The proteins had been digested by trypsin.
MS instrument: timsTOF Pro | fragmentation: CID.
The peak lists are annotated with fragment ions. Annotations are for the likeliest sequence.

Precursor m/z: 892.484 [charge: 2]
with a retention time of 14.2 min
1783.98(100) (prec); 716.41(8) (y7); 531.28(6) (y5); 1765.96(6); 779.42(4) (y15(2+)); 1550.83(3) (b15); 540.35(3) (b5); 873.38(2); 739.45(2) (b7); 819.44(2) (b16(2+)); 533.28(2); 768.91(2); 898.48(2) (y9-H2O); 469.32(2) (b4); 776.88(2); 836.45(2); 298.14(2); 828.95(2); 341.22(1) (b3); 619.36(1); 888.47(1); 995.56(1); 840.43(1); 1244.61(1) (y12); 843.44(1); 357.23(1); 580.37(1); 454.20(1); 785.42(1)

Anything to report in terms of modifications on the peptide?
No, nothing to report.

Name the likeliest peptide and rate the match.
LLNKAQAEAEGKPAESK (prob. 99%)

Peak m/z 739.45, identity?
The signal at m/z 739.45 is annotated b7: the first 7 residues (LLNKAQA), charge 1+.

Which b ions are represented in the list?
b3, b4, b5, b7, b15 and b16.

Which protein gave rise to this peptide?
Large ribosomal subunit protein eL8y (RPL7AB, Q9LZH9), residues 105 to 121 (other genes whose proteins hold it: 2).